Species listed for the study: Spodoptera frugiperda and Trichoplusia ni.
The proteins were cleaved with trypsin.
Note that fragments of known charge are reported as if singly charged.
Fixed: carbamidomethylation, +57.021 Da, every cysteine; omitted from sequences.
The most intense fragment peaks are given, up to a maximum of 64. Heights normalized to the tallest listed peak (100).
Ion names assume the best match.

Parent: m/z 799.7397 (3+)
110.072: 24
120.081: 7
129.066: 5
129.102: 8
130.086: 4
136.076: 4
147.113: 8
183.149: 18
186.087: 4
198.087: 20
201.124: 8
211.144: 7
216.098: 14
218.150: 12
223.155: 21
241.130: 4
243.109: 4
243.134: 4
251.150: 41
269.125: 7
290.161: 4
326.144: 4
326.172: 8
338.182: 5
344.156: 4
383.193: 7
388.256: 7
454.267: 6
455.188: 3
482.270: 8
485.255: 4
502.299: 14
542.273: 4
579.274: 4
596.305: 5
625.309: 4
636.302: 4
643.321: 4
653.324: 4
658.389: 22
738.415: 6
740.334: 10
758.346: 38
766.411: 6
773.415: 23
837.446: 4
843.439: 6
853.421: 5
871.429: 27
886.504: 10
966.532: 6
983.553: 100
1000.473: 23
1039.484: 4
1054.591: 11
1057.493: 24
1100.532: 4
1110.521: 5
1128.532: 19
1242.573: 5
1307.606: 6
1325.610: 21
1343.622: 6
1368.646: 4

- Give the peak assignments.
  imm. H = 110.07, imm. F = 120.08, internal GA = 129.07, y1-H2O = 129.10, y1-NH3 = 130.09, y1 = 147.11, internal PL-CO = 183.15, internal AN = 186.09, internal NT-H2O = 198.09, y2-NH3 = 201.12, internal PL = 211.14, internal NT = 216.10, y2 = 218.15, a2 = 223.16, internal GAN = 243.11, internal IE = 243.13, b2 = 251.15, internal PLD = 326.17, b3 = 338.18, internal GANT = 344.16, internal PLDG = 383.19, y4 = 388.26, b4 = 485.26, y5 = 502.30, b5 = 542.27, internal PLDGVN = 596.31, b6-H2O = 625.31, b6 = 643.32, y7 = 658.39, b7-H2O = 740.33, b7 = 758.35, y8 = 773.42, a8 = 843.44, b8-H2O = 853.42, b8 = 871.43, y9 = 886.50, y10-NH3 = 966.53, y10 = 983.55, b9 = 1000.47, b10-H2O = 1039.48, y11 = 1054.59, b10 = 1057.49, a11 = 1100.53, b11-H2O = 1110.52, b11 = 1128.53, b12 = 1242.57, b13-H2O = 1325.61, b13 = 1343.62

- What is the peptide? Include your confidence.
  1. HLSFGTDIEGANTAPLDGVNGIAK | 99%

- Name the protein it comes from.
  Endoplasmic reticulum-Golgi intermediate compartment protein 3 (LOC118273686, A0A9R0DAT8, Spodoptera frugiperda), residues 249 to 272 (shared; other genes: 1).